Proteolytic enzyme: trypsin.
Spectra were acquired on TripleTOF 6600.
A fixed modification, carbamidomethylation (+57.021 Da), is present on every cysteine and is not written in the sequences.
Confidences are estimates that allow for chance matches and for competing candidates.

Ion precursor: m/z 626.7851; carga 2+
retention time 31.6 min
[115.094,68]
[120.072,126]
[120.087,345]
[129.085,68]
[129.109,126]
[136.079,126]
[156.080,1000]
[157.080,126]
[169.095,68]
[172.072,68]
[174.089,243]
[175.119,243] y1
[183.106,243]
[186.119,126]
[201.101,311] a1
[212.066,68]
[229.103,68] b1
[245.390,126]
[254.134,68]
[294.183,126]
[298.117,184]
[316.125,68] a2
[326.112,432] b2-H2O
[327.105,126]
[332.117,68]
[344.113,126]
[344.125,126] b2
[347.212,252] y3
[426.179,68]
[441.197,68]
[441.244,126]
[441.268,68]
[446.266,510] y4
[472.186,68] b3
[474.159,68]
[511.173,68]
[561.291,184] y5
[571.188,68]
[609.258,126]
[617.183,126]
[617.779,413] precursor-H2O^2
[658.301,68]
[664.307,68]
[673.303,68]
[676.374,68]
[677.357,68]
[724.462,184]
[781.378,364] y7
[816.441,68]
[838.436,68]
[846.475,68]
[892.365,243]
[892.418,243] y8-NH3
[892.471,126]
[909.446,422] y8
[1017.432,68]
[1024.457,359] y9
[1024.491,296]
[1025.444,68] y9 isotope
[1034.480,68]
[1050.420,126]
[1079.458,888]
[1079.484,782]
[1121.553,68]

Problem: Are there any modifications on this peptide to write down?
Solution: Yes, it is modified: acetylation on the N-terminus.

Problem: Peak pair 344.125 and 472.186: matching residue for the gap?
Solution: It works out to 128.061, which fits glutamine (Q) (residue mass 128.059).

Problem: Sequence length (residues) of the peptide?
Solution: Its length is 10 residues.

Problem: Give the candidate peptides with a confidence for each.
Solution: (ac)-WDQGYDVTAR - probable, 85%; else something else - outside chance, 15%

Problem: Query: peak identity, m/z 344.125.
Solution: At m/z 344.125 the ion is b2, which denotes the first 2 residues (WD), charge 1+.

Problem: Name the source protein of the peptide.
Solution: Basic secretory protease (BSP_3, A0A438FN61), residues 162 to 171 (other genes whose proteins hold it: 11).

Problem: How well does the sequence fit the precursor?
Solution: Calculated m/z: 626.7833; error: +2.9 ppm.